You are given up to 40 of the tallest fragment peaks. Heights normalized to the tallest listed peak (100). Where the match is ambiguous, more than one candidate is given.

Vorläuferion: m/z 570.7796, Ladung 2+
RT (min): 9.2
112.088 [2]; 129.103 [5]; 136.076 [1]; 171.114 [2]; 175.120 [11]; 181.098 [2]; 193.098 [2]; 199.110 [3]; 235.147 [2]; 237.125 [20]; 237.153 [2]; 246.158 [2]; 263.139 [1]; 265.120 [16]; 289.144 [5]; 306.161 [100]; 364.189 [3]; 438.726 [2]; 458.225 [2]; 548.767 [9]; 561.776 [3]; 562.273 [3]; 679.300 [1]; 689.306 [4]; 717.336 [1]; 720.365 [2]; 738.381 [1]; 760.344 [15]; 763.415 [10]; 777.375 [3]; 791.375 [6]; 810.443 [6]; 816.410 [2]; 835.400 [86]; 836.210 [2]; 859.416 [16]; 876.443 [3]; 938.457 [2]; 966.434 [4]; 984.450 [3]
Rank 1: TYVAERDMR
Conf.: near certain
Modifications: none
Molecular formula: C47H77N15O16S
Monoisotopic mass: 1139.5393 Da
Error: +4.6 ppm
Share of listed intensity explained: 83%
Protein match: Alanine racemase (alr, A0A4P6HMI6)
Measured neutral mass: 1139.545 Da
Residues whose order the peaks leave open: T1-Y2, A4-E5
Peak labels:
112.088 [2] (R-17 immonium); 129.103 [5] (n/a); 136.076 [1] (Y immonium); 171.114 [2] (internal VA); 175.120 [11] (y1); 181.098 [2] (n/a); 193.098 [2] (n/a); 199.110 [3] (n/a); 235.147 [2] (internal YV-28); 237.125 [20] (a2); 237.153 [2] (n/a); 246.158 [2] (n/a); 263.139 [1] (internal YV); 265.120 [16] (b2); 289.144 [5] (y4(2+)); 306.161 [100] (y2); 364.189 [3] (b3); 438.726 [2] (y7(2+)); 458.225 [2] (n/a); 548.767 [9] (n/a); 561.776 [3] (p-18(2+)); 562.273 [3] (p-17(2+)); 679.300 [1] (n/a); 689.306 [4] (y5-17); 717.336 [1] (n/a); 720.365 [2] (b6); 738.381 [1] (n/a); 760.344 [15] (y6-17); 763.415 [10] (n/a); 777.375 [3] (y6); 791.375 [6] (n/a); 810.443 [6] (n/a); 816.410 [2] (n/a); 835.400 [86] (b7); 836.210 [2] (n/a); 859.416 [16] (y7-17); 876.443 [3] (y7); 938.457 [2] (n/a); 966.434 [4] (b8); 984.450 [3] (n/a)

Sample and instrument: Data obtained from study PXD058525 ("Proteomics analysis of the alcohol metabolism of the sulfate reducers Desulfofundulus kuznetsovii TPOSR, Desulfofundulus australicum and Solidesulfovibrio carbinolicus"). Sample conditions: material: cells; genotype: wild type; treatment: electron donor: ethanol; dose: 20 mM; medium: sulfate basal medium with cobalt and vitamin B12; time: mid-exponential phase. Digested with trypsin. Precursors were fragmented using HCD; instrument: Orbitrap Exploris 480.